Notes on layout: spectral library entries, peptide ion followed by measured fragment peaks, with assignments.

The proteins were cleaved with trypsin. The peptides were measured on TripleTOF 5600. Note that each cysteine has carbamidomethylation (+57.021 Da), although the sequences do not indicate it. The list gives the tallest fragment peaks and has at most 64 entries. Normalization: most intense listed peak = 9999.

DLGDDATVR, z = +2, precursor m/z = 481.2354
mz[173.1247]=720
mz[175.1202]=1604 <y1>
mz[183.1137]=720
mz[201.1229]=8891 <a2>
mz[210.0252]=1629
mz[229.1183]=2883 <b2>
mz[270.1092]=637
mz[273.9605]=951
mz[274.1853]=634 <y2>
mz[288.0770]=951
mz[288.1155]=634
mz[331.1294]=521
mz[344.1192]=637
mz[358.2089]=518 <y3-NH3>
mz[375.2377]=899 <y3>
mz[428.2650]=634 <y4-H2O>
mz[446.2781]=2392 <y4>
mz[463.2362]=481
mz[472.2384]=1110 <precursor-H2O(2+)>
mz[544.2929]=491
mz[549.2840]=634
mz[552.2802]=475
mz[561.3032]=3059 <y5>
mz[571.3003]=317
mz[659.2960]=475 <y6-NH3>
mz[676.3170]=967 <y6>
mz[676.3375]=1284
mz[717.3683]=518
mz[732.3380]=481
mz[733.3497]=9999 <y7>
mz[733.3800]=1949
mz[734.4085]=676
mz[749.3633]=317
mz[830.3595]=359
mz[833.4681]=475
mz[856.4109]=475
mz[961.4579]=2219 <precursor>
P(correct): 0.90

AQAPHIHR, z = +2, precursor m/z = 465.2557
mz[135.1035]=1527
mz[175.1161]=2290 <y1>
mz[183.0761]=1527 <b2-NH3>
mz[200.1046]=3054 <b2>
mz[235.1137]=3054
mz[264.0987]=1540
mz[268.1894]=1527
mz[272.1018]=2495
mz[291.1335]=1540
mz[296.9439]=1527
mz[330.1892]=3816 <y5(2+)>
mz[336.1219]=1540
mz[338.9274]=1527
mz[363.1750]=1527
mz[373.2190]=1527
mz[415.5309]=1527
mz[425.2654]=3054 <y3>
mz[429.2199]=3464
mz[562.3217]=3054 <y4>
mz[644.3588]=1540
mz[659.3762]=9999 <y5>
mz[730.4127]=3054 <y6>
mz[737.3749]=1527 <b7-H2O>
mz[929.3436]=4580
mz[929.4805]=9530
P(correct): 0.99

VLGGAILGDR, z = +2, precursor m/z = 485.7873
mz[110.0696]=142
mz[120.0814]=468
mz[143.1197]=125 <internal LG-CO>
mz[157.1345]=180 <internal AI-CO>
mz[158.0943]=222 <y1-NH3>
mz[171.1126]=282 <internal LG>
mz[175.1176]=1040 <y1>
mz[185.1301]=160 <internal AI>
mz[185.1641]=1632 <a2>
mz[186.0798]=149
mz[186.0919]=284
mz[213.1584]=1142 <b2>
mz[228.1349]=424 <internal LGG>
mz[235.1158]=242
mz[242.1549]=146
mz[254.1485]=206
mz[270.1805]=304 <b3>
mz[271.1736]=883
mz[273.1170]=309 <y2-NH3>
mz[285.1551]=202
mz[290.1478]=366 <y2>
mz[299.1712]=632 <internal LGGA>
mz[330.1350]=282 <y3-NH3>
mz[347.1572]=348
mz[347.1729]=286 <y3>
mz[367.2328]=162
mz[370.2513]=146
mz[374.2154]=242
mz[384.2488]=140
mz[384.2699]=242
mz[389.2169]=346
mz[398.2340]=242 <b5>
mz[412.2533]=200
mz[417.1749]=160
mz[443.2178]=282 <y4-NH3>
mz[443.2435]=140
mz[460.2506]=1102 <y4>
mz[472.2906]=125
mz[483.3318]=145
mz[511.3116]=267
mz[536.2803]=816
mz[544.3220]=222
mz[561.2863]=140
mz[573.3373]=1020 <y5>
mz[586.3841]=182
mz[644.3760]=284 <y6>
mz[683.3468]=240
mz[701.3674]=308
mz[701.3992]=794 <y7>
mz[740.4097]=151 <y8-H2O>
mz[741.3951]=180 <y8-NH3>
mz[758.3680]=354
mz[758.4153]=9999 <y8>
mz[759.4459]=140
mz[770.3787]=222
mz[785.4495]=140
mz[786.4618]=180
mz[787.4640]=344
mz[871.4556]=182
mz[871.4918]=694
mz[871.5067]=222 <y9>
mz[871.5156]=552
mz[970.4473]=200
mz[1186.6837]=220
P(correct): 0.99

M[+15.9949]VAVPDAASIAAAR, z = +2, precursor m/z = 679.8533
mz[213.0863]=158 <internal PD>
mz[219.1156]=1203 <a2>
mz[226.1242]=281
mz[236.1411]=198
mz[247.1109]=2293 <b2>
mz[254.1514]=619 <b3-CH4SO>
mz[290.1567]=158 <a3>
mz[299.2086]=169
mz[300.1388]=158 <b3-H2O>
mz[301.1490]=158
mz[303.1798]=370
mz[318.1497]=4243 <b3>
mz[322.0844]=158
mz[325.2224]=238
mz[341.2170]=208
mz[345.0845]=158
mz[353.2175]=158 <b4-CH4SO>
mz[388.2279]=237 <y4>
mz[389.2235]=759 <a4>
mz[417.2188]=2258 <b4>
mz[440.2885]=169
mz[442.2072]=158
mz[475.2236]=198
mz[501.3116]=198 <y5>
mz[537.2733]=277
mz[539.2744]=158
mz[588.3394]=356 <y6>
mz[590.2502]=320
mz[647.8667]=140
mz[652.3400]=198
mz[659.3811]=277 <y7>
mz[700.3341]=158 <b7>
mz[705.2850]=316
mz[730.4056]=320
mz[730.4267]=1609 <y8>
mz[771.3737]=158 <b8>
mz[815.4100]=119
mz[820.3105]=435
mz[828.4230]=119 <y9-NH3>
mz[845.4691]=179
mz[919.3792]=479
mz[919.4009]=277
mz[924.4921]=288 <y10-H2O>
mz[926.4626]=162
mz[942.4698]=1918
mz[942.5023]=9999 <y10>
mz[942.5100]=277
mz[942.5473]=1538
mz[943.4548]=198
mz[1041.5432]=482
mz[1041.5759]=522 <y11>
mz[1041.6069]=316
mz[1042.5823]=680 <y11 iso1>
mz[1112.5741]=278
mz[1112.6198]=1448 <y12>
mz[1112.6770]=158
mz[1113.5945]=277
mz[1131.5322]=475
mz[1221.6746]=198
mz[1358.2288]=422
P(correct): 0.90

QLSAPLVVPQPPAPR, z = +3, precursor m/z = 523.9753
mz[115.0863]=767
mz[169.0891]=767
mz[197.1275]=1174 <internal VP>
mz[211.1447]=1409 <internal PL>
mz[214.1524]=939 <a2>
mz[226.1157]=2347
mz[238.1149]=962
mz[310.2048]=1304
mz[312.1535]=939 <b3-NH3>
mz[325.1915]=1393
mz[352.1976]=1006
mz[381.2465]=713 <internal APLV>
mz[381.7215]=939 <y7(2+)>
mz[382.2156]=1065 <b4-H2O>
mz[383.1947]=1015 <b4-NH3>
mz[431.2489]=704 <y8(2+)>
mz[440.2572]=1174 <y4>
mz[477.2774]=943
mz[480.3211]=704
mz[520.2962]=939 <y5-NH3>
mz[537.3072]=7817 <y5>
mz[537.3257]=7607 <y10(2+)>
mz[567.3659]=709
mz[592.3440]=2477 <b6-H2O>
mz[593.3373]=572 <b6-NH3>
mz[610.3593]=1709 <b6>
mz[665.3612]=1178 <y6>
mz[691.4258]=1236 <b7-H2O>
mz[692.4123]=831
mz[709.4227]=1472 <b7>
mz[762.3992]=1174
mz[762.4250]=9999 <y7>
mz[762.4495]=2863
mz[790.4788]=1771 <b8-H2O>
mz[808.4822]=704 <b8>
mz[861.5010]=537 <y8>
P(correct): 0.99